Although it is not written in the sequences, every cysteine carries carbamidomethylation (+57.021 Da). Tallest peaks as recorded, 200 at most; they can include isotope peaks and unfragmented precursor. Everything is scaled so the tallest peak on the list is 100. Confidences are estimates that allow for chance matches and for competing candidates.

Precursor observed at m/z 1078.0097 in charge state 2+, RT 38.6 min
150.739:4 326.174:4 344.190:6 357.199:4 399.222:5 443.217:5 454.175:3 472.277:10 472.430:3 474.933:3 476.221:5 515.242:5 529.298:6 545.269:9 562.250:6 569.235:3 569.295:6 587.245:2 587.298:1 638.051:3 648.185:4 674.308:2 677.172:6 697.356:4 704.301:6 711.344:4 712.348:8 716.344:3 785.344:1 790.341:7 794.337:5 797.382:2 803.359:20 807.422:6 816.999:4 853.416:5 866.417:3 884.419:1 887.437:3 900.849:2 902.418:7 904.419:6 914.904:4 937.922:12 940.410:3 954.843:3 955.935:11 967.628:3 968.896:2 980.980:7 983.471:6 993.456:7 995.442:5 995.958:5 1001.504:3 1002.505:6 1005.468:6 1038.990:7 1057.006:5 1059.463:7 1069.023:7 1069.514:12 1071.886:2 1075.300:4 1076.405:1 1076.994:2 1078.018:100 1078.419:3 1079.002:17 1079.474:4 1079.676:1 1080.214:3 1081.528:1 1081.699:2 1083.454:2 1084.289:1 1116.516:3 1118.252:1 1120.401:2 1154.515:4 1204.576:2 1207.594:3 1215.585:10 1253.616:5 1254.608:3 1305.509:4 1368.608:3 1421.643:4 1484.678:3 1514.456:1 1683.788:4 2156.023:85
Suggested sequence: TP[+15.9949]EVTCVVVDVSHEDPEVK (prob. 70%)
Fragment assignments:
443.217 → b4
472.277 → y4
569.295 → y5-H2O
587.298 → y5
704.301 → b6
711.344 → b13-H2O++
716.344 → y6
785.344 → b7-H2O
797.382 → y14-H2O++
803.359 → b7
853.416 → y7
884.419 → b8-H2O
902.418 → b8
983.471 → b9-H2O
995.958 → b18-H2O++
1001.504 → b9
1069.023 → prec-H2O++
1069.514 → prec-NH3++
1078.018 → prec++
1116.516 → b10
1154.515 → y10
1215.585 → b11
1253.616 → y11
1421.643 → b13-H2O

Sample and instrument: The peptides come from proteins digested with trypsin. Mass spectrometer: Q Exactive.